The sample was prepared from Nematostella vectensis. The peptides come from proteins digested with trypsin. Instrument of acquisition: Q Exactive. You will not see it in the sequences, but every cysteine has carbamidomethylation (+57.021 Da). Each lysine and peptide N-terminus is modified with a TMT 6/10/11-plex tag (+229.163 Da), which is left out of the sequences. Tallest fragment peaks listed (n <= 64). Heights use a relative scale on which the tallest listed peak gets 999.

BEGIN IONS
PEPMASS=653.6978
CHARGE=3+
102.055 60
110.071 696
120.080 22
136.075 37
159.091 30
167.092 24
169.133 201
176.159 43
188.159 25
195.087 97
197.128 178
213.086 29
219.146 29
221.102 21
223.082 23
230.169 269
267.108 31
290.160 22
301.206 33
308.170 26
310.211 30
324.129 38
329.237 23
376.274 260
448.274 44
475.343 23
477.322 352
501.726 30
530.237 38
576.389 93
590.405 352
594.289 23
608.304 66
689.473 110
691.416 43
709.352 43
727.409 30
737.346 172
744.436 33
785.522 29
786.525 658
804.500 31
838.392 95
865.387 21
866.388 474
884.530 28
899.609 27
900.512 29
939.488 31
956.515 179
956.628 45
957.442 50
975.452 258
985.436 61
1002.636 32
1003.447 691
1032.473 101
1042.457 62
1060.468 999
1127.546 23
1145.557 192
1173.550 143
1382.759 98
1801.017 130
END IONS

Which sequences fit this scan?
#1 AFCQ(deam)EHGLPVITK (confidence 0.99)

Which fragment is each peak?
ion	m/z
b7	1060.468
imm(H)	110.071
b6	1003.447
y5	786.525
b5	866.388
y2	477.322
y3	590.405
intact tag	230.169
y1	376.274
a6	975.452
int(PV-CO)	169.133
a8	1145.557
int(PV)	197.128
b4	737.346
b8	1173.550
y4	689.473
a7	1032.473
int(HG)	195.087
a5	838.392
b3	608.304
b7-H2O	1042.457
b6-H2O	985.436
imm(E)	102.055
y7	956.628
b2	448.274
a4	709.352
int(EHG)	324.129
b1	301.206
int(EH)	267.108
int(LPV)	310.211
y6	899.609
int(HGL)	308.170
int(HG-CO)	167.092
imm(F)	120.080

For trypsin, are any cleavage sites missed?
None present.

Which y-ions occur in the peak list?
y1, y2, y3, y4, y5, y6 and y7.